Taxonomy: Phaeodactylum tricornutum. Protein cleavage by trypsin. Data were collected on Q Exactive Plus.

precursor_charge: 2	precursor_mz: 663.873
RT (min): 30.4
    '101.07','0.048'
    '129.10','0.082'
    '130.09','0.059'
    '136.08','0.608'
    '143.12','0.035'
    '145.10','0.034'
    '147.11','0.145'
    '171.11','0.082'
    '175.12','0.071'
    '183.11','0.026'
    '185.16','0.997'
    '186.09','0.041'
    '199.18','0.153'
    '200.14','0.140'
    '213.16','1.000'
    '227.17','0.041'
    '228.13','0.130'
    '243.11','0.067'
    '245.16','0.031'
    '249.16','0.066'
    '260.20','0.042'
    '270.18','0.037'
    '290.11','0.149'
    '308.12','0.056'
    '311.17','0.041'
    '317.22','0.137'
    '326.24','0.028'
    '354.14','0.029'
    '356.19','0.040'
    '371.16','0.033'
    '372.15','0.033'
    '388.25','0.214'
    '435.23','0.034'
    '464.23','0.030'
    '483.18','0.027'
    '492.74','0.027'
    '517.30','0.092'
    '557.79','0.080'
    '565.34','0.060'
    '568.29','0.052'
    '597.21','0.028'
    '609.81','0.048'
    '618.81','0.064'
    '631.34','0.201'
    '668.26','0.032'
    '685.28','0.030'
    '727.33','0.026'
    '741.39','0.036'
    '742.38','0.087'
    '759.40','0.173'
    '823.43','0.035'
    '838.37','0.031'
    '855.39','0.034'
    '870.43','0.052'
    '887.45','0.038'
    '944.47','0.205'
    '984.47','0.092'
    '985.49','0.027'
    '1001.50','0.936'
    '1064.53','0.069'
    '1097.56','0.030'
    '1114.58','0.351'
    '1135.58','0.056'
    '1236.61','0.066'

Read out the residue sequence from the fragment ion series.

With a charge of 2+, the precursor at m/z 663.873 amounts to 1325.731 Da as a neutral molecule.

From a start of water plus a proton (19.018), the y ions read from the C-terminal end:
y1 147.11: +128.09 = K
y2 260.20: +113.09 = L/I
y3 317.22: +57.02 = G
y4 388.25: +71.03 = A
y5 517.30: +129.05 = E
y6 631.34: +114.04 = N
y7 759.40: +128.06 = Q
y8 887.45: +128.05 = Q
y9 944.47: +57.02 = G
y10 1001.50: +57.03 = G
y11 1114.58: +113.08 = L/I
The whole peptide (MH+) lies 212.16 above the last y ion, matching perhaps L/I + V (order unknown)

b ions: N-terminus first, starting mass one proton (1.007):
b2 213.16: +212.15 = perhaps L/I + V (order unknown)
b3 326.24: +113.08 = L/I

Putting the steps together: <gap 212.15>LGGQQNEAGLK. This is not a full sequence. Leu and Ile weigh the same, so both are written L.

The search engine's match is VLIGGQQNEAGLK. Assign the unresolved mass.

212.15: VL, 212.152 by calculation
Peptide mass: 1325.730 Da (calculated).

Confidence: 99%
Fragment annotation: 147.11 = y1, 260.20 = y2, 317.22 = y3, 388.25 = y4, 517.30 = y5, 631.34 = y6, 759.40 = y7, 887.45 = y8, 944.47 = y9, 1001.50 = y10, 1114.58 = y11, 557.79 = y11(2+), 213.16 = b2, 326.24 = b3, 129.10 = y1-H2O, 130.09 = y1-NH3, 741.39 = y7-H2O, 742.38 = y7-NH3, 870.43 = y8-NH3, 435.23 = y8-H2O(2+), 464.23 = y9-NH3(2+), 984.47 = y10-NH3, 492.74 = y10-NH3(2+), 1097.56 = y11-NH3, 185.16 = a2, 143.12 = internal IG-CO, 171.11 = internal IG, 186.09 = internal GQ, 199.18 = internal LI-CO, 227.17 = internal LI, 228.13 = internal IGG, 243.11 = internal QN, 354.14 = internal QNE-H2O, 356.19 = internal IGGQ, 372.15 = internal QNE, 101.07 = Imm-Q